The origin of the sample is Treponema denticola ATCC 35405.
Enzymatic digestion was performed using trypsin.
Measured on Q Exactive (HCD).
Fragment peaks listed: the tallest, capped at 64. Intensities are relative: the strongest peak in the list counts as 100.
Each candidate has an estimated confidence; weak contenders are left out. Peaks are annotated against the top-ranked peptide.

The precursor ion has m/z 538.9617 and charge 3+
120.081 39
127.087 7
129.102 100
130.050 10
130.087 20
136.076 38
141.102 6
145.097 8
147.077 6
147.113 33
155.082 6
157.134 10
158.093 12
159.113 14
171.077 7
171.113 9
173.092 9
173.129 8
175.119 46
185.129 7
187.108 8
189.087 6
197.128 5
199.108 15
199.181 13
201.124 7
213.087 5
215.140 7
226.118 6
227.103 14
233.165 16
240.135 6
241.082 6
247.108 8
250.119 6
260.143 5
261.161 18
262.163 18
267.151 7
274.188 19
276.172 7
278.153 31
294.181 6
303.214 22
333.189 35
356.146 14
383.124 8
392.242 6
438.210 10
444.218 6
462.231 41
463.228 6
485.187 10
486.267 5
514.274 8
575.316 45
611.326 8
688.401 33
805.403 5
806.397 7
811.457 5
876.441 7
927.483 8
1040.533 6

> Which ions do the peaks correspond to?
175.119 -> y1 | 333.189 -> y3 | 462.231 -> y4 | 575.316 -> y5 | 688.401 -> y6 | 129.102 -> b2 2+ | 927.483 -> b8 | 158.093 -> y1-NH3 | 444.218 -> y4-H2O | 356.146 -> int(PEE) | 485.187 -> int(PEEE)

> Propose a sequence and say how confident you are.
1. KKPEEESVLIEGTR - 99%

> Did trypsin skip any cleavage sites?
Yes, 1: after K1.